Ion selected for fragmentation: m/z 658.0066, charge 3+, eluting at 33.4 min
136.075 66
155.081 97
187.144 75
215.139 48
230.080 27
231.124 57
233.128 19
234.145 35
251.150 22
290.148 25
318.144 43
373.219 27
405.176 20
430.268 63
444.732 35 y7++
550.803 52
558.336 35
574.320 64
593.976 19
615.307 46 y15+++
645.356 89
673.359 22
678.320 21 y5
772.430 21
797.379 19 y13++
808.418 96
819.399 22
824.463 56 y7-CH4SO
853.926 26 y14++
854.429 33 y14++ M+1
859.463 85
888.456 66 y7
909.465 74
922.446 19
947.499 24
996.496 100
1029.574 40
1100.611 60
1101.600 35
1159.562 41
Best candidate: KHLEINPDHPIM(+15.99)ENLR - 0.90
PTMs: oxidation on M12
Intensity explained: 17%
Bonds covered: 5 of 15
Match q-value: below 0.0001
Observed mass: 1970.998 Da
Residues whose order the peaks leave open: E4-H9, P10-I11, M12-R16

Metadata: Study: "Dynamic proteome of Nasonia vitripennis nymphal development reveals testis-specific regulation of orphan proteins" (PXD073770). Derived from Nasonia vitripennis. Enzyme: trypsin. Instrument for these spectra: Q Exactive HF.